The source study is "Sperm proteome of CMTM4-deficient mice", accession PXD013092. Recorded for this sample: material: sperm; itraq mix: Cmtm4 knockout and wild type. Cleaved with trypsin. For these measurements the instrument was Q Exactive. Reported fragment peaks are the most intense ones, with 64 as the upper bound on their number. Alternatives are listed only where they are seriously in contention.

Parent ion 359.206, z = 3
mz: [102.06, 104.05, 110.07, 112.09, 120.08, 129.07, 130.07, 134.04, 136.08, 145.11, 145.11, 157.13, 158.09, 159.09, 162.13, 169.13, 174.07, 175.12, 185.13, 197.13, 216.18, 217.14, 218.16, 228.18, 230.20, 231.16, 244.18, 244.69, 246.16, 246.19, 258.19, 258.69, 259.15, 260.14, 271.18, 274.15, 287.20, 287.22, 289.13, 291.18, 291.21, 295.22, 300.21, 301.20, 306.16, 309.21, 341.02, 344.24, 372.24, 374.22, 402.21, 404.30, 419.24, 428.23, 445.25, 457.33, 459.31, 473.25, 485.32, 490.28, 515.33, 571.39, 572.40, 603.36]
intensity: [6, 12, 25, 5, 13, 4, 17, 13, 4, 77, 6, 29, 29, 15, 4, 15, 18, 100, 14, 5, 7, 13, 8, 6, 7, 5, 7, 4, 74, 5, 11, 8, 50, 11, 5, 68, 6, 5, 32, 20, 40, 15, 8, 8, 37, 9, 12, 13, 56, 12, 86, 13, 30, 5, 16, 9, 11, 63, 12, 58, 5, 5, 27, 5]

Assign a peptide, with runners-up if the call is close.
[iTRAQ4plex]-EQALALMR (prob. 99%)

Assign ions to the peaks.
102.06 (E immonium); 104.05 (M immonium); 112.09 (R-NH3 immonium); 145.11 (intact tag); 157.13 (internal-AL-CO); 158.09 (y1-NH3); 175.12 (y1); 185.13 (internal-AL); 246.16 (a1); 274.15 (b1); 289.13 (y2-NH3); 306.16 (y2); 374.22 (a2); 402.21 (b2); 419.24 (y3); 445.25 (a3); 473.25 (b3); 490.28 (y4); 603.36 (y5)

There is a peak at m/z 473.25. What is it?
m/z 473.25 is assigned as b3, that is, the first 3 residues (EQA), charge 1+.